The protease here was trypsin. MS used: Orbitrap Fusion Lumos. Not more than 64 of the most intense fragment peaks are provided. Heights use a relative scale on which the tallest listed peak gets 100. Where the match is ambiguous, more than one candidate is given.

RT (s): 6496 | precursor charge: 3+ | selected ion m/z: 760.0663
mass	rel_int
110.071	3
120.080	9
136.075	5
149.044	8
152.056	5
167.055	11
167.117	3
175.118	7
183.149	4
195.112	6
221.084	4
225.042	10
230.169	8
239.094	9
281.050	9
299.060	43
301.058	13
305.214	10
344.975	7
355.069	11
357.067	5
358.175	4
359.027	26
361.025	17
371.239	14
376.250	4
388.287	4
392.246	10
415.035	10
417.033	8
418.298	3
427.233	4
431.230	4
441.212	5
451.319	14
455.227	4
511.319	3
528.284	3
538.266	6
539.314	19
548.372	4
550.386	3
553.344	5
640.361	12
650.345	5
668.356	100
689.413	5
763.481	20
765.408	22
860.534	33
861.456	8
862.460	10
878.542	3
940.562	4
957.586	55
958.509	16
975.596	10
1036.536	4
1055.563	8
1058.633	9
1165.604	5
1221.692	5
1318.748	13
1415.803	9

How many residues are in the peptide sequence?
Peptide length = 17 residues.

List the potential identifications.
[TMTpro]-SFEPPPYTPPPILS[Phospho]PVR [firm, 99%]

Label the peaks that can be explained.
mz,ion
668.356,b3+
957.586,y9-H3PO4+
860.534,y8-H3PO4+
765.408,b4+
763.481,y7-H3PO4+
539.314,b2+
958.509,y8+
371.239,y3+
1318.748,y12-H3PO4+
640.361,a3+
862.460,b5+
392.246,b1+
305.214,whole tag
120.080,Imm-F
1415.803,y13-H3PO4+
1058.633,y10-H3PO4+
861.456,y7+
1055.563,y9+
175.118,y1+
195.112,int. PP
553.344,y5-H3PO4+
1221.692,y11-H3PO4+
136.075,Imm-Y
650.345,b3-H2O+
455.227,int. PPPY
358.175,int. PPY
431.230,y7++
167.117,int. PP-CO
528.284,y9++
511.319,a2+

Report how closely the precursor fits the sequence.
The error is 0.0 ppm, given a calculated m/z of 760.0663.

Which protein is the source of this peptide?
Mitotic deacetylase associated SANT domain protein (Mideas, E9Q2I4), residues 640 to 656.